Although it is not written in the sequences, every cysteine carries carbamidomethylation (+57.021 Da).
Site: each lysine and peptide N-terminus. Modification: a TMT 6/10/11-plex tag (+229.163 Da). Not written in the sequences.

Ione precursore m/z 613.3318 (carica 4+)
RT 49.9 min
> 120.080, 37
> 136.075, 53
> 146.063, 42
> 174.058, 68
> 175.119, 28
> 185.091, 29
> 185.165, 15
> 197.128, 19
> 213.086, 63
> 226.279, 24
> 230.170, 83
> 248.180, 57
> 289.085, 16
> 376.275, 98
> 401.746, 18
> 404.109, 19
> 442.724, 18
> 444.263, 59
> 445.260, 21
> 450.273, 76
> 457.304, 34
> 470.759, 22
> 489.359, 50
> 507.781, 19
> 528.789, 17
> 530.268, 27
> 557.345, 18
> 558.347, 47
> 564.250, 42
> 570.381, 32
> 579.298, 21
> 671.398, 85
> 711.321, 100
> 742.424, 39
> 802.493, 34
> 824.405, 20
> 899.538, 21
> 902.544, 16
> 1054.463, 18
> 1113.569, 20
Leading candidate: VDINAPDVGVQGPDW(diox)HLK, 0.35; else none of these, 0.65
Precursor neutral mass: 2449.298 Da
Peak annotations: y1 (376.275), y2 (489.359), y6++ (528.789), y7 (1113.569), b2 (444.263), b3 (557.345), b4 (671.398), b5 (742.424), intact tag (230.170)

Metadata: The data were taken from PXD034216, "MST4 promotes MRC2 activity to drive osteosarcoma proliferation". The sample was obtained from Homo sapiens. Sample conditions: strain: SaOS-2; material: osteosarcoma cells; tmt mix: MST4 overexpression and empty vector control, three replicates each. The protease used was trypsin. Acquisition: HCD on Orbitrap Fusion.